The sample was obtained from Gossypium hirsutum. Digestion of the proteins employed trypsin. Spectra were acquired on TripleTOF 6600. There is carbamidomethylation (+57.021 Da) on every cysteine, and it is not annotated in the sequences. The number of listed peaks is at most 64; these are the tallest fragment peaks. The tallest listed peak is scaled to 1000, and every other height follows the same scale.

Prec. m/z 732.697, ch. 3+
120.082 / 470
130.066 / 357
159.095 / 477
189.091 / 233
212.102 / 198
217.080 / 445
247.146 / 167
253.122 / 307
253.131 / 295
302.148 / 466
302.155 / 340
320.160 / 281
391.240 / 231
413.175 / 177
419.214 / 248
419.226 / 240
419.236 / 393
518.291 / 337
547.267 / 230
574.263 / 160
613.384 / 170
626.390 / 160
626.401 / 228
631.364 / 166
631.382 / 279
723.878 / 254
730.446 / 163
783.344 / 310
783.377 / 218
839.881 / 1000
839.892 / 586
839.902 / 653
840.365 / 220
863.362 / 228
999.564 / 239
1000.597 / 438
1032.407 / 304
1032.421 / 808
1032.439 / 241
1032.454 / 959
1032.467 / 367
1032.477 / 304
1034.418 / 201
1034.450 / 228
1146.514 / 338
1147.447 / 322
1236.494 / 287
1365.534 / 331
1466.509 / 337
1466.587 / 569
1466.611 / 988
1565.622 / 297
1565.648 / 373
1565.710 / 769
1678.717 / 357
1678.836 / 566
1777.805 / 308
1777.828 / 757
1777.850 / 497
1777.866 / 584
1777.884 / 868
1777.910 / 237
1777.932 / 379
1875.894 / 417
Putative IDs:
- ATFVVLVTEGNGHVEMVCPH - likely
Neutral mass: 2195.069 Da
Peak assignments: 253.131 y2+; 1466.611 y13+; 1565.710 y14+; 783.344 y14++; 839.892 y15++; 1777.828 y16+; 320.160 b3+; 419.226 b4+; 518.291 b5+; 631.382 b6+; 730.446 b7+; 302.148 b3-H2O+; 999.564 b10-H2O+; 120.082 imm. F